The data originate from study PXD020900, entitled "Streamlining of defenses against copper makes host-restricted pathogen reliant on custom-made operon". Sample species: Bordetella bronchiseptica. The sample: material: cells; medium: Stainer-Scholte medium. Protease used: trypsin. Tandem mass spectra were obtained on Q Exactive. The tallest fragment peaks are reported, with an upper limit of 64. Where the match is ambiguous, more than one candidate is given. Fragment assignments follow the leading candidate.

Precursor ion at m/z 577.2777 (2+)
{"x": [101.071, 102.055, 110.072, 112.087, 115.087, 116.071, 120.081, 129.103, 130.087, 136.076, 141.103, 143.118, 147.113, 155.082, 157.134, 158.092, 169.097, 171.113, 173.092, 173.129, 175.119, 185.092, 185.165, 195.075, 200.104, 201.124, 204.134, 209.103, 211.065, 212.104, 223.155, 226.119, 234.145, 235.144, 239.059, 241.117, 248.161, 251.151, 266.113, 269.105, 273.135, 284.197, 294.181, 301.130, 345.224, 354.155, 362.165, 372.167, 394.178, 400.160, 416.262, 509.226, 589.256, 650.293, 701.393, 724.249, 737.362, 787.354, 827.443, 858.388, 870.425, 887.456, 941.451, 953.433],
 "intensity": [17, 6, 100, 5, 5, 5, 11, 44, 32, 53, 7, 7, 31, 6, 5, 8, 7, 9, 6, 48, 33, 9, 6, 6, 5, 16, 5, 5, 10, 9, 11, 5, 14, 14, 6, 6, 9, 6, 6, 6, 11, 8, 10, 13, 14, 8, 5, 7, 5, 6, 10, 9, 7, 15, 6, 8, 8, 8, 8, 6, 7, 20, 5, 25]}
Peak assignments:
175.119,y1
345.224,y3
737.362,y6
953.433,y8
201.124,b2
158.092,y1-NH3
173.129,a2
102.055,immonium E
112.087,immonium R-NH3
136.076,immonium Y
Best match: TVSEYNDGIR
Confidence in the match: good
Modifications: none | Chemical formula: C48H76N14O19 | Calculated mass: 1152.5411 Da | Backbone bonds with an ion: 4 of 9 | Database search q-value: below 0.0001 | Taxon: Bordetella bronchiseptica | Measured neutral mass: 1152.541 Da | Residues whose order the peaks leave open: T1-V2, S3-E4, Y5-D7, G8-I9